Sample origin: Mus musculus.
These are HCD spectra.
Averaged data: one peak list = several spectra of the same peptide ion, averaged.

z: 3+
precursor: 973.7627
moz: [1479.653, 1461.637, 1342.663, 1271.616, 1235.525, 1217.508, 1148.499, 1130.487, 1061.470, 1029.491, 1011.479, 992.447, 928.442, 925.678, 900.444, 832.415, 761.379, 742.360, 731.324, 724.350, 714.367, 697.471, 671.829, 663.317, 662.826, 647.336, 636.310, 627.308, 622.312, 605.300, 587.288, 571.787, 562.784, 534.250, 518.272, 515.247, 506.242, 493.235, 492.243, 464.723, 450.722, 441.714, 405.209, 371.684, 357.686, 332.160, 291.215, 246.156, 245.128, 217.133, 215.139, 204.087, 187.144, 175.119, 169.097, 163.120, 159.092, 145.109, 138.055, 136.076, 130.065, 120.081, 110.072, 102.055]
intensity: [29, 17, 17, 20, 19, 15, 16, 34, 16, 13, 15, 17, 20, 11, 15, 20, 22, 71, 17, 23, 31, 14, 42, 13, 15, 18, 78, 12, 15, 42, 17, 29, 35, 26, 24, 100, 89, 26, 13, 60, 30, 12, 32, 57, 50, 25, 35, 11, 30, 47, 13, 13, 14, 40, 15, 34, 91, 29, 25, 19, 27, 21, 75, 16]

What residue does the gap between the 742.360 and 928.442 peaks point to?
The peaks are 186.082 apart, matching tryptophan (W) with residue mass 186.079.

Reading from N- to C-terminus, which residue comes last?
Arginine (R).

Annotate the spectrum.
175.119  y1
405.209  y3
534.250  y4
647.336  y5
761.379  y6
832.415  y7
992.447  y8
246.156  b1
518.272  b4
605.300  b5
742.360  b6
371.684  b6(2+)
928.442  b7
464.723  b7(2+)
1029.491  b8
515.247  b8(2+)
571.787  b9(2+)
1271.616  b10
636.310  b10(2+)
1342.663  b11
671.829  b11(2+)
1061.470  y9-H3PO4
1148.499  y10-H3PO4
1235.525  y11-H3PO4
1479.653  y13-H3PO4
587.288  b5-H2O
724.350  b6-H2O
1011.479  b8-H2O
506.242  b8-H2O(2+)
562.784  b9-H2O(2+)
627.308  b10-H2O(2+)
662.826  b11-H2O(2+)
663.317  b11-NH3(2+)
714.367  a6
900.444  a7
169.097  AP internal
187.144  TL-CO internal
215.139  TL internal
217.133  PF-CO internal
245.128  PF internal
332.160  PFS internal
102.055  imm E
110.072  imm H
120.081  imm F
159.092  imm W
145.109  tag ion

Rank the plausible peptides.
[+144.1021]-TTGNSHWTLEAPFSSS[+79.9663]C[+57.0215]ANLETER
P(correct): 85%
Lower-ranked matches: [+144.1021]-TTGNSHWTLEAPFSS[+79.9663]SC[+57.0215]ANLETER 10%
These differ only in where the modification sits.